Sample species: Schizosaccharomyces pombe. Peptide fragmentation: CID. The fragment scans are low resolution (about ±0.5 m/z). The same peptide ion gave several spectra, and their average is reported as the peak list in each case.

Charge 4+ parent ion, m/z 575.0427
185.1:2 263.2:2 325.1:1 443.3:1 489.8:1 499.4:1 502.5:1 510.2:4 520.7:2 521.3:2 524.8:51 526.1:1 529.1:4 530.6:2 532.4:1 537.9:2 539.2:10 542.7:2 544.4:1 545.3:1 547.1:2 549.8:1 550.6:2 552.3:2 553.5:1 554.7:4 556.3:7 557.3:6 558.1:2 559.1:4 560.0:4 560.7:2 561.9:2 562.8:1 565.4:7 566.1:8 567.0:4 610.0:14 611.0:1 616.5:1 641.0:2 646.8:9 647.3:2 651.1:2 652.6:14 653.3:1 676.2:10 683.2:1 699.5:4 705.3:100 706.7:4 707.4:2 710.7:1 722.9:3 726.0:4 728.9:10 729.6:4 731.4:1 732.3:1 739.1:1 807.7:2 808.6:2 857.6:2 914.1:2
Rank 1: LASAQLVSNLHDMRPLDM(+15.99)NR
Certainty: good, 85%
Other candidates: LASAQLVSNLHDM(+15.99)RPLDMNR (speculative, 15%)
Same sequence; the site is what is uncertain.
PTMs: oxidation on M18
Molecular formula: C95H161N31O31S2
Bond coverage: 9 of 19
Protein's organism: Schizosaccharomyces pombe
Assignments for the first candidate: {"b2": 185.1, "y8++": 524.8, "y13+++": 539.2, "y14-H2O+++ or b6-H2O": 566.1, "y15+++": 610.0, "y16-NH3+++ or y16-H2O+++": 646.8, "y5-NH3": 647.3, "y16+++": 652.6, "y17+++": 676.2, "y18+++": 705.3, "y11++": 707.4, "y19+++": 728.9, "y14++": 857.6, "y15++": 914.1}